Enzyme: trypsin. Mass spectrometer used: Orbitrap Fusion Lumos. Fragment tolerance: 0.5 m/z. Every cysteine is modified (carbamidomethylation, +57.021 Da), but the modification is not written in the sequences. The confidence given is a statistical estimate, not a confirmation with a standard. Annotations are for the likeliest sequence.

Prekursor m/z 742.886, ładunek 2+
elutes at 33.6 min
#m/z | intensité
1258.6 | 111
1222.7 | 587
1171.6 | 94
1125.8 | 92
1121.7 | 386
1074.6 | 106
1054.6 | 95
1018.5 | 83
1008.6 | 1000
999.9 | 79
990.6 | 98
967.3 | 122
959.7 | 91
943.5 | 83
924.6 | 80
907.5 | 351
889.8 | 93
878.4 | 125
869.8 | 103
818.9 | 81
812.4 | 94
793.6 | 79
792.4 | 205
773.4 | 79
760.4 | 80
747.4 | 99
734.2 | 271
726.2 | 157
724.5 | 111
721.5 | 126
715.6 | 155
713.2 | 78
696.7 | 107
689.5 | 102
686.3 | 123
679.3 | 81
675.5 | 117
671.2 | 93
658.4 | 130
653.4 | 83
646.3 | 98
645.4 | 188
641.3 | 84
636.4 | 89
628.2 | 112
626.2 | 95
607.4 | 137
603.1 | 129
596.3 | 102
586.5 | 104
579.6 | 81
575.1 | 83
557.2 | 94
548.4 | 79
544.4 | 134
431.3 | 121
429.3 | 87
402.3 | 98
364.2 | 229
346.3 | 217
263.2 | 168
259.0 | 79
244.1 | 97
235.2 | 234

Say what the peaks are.
235.2 is a2, 244.1 is y2, 263.2 is b2, 346.3 is b3-H2O, 364.2 is b3, 402.3 is y4, 544.4 is y6, 645.4 is y7, 646.3 is y7 isotope, 734.2 is precursor-H2O++, 792.4 is y8, 793.6 is y8 isotope, 907.5 is y9, 924.6 is b8-NH3, 1008.6 is y10, 1121.7 is y11, 1222.7 is y12

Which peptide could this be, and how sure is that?
  VYTITDFTAASAPK, 99%

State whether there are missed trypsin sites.
None present.

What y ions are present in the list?
y2, y4, y6, y7, y8, y9, y10, y11 and y12.

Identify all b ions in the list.
b2 and b3.

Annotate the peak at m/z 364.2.
The peak at m/z 364.2 is assigned to b3, which represents the first 3 residues (VYT), charge 1+.